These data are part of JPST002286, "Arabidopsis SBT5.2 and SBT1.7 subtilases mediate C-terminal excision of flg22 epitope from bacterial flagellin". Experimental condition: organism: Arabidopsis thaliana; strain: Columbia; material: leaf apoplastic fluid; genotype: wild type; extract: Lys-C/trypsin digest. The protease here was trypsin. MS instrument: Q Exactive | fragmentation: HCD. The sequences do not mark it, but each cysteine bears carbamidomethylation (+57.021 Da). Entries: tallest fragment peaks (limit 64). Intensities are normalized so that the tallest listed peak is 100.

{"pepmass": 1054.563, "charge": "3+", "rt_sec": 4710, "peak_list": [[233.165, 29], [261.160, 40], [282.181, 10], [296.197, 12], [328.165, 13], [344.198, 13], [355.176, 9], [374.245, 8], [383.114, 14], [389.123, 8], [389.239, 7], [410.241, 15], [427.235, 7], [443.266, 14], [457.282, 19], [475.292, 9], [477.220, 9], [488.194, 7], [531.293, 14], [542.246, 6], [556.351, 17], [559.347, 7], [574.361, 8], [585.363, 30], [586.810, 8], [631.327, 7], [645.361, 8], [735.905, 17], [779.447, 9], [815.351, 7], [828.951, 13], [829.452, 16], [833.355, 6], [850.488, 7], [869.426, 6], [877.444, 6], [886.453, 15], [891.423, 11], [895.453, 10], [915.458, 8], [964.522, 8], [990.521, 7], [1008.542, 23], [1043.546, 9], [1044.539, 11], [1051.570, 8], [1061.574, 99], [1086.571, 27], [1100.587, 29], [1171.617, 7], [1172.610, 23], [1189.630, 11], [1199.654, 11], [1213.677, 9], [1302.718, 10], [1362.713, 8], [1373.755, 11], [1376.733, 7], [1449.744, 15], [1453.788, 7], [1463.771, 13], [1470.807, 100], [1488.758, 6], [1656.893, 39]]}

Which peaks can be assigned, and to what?
a2+ at 233.165 | b2+ at 261.160 | int PAI at 282.181 | int VNN at 328.165 | int WPA at 355.176 | b3+ at 374.245 | int NNC at 389.123 | y3+ at 389.239 | int PAIQ at 410.241 | b4-H2O+ at 457.282 | b4+ at 475.292 | int PNAGH at 477.220 | int VNNC at 488.194 | y10++ at 531.293 | b5-H2O+ at 556.351 | b5+ at 574.361 | y5+ at 585.363 | y11-NH3++ at 586.810 | int PFTVW at 631.327 | y14++ at 735.905 | y7+ at 779.447 | y15++ at 828.951 | y15++ iso1 at 829.452 | y8+ at 850.488 | y9+ at 964.522 | b9-H2O+ at 1043.546 | y10+ at 1061.574 | y11-H2O+ at 1171.617 | y11-NH3+ at 1172.610 | y11+ at 1189.630 | y12+ at 1302.718 | y13+ at 1373.755 | y14-NH3+ at 1453.788 | y14+ at 1470.807 | b13-NH3+ at 1488.758 | y15+ at 1656.893

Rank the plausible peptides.
LFLTVVNNCPFTVWPAIQPNAGHPVLEK
Estimated confidence: very strong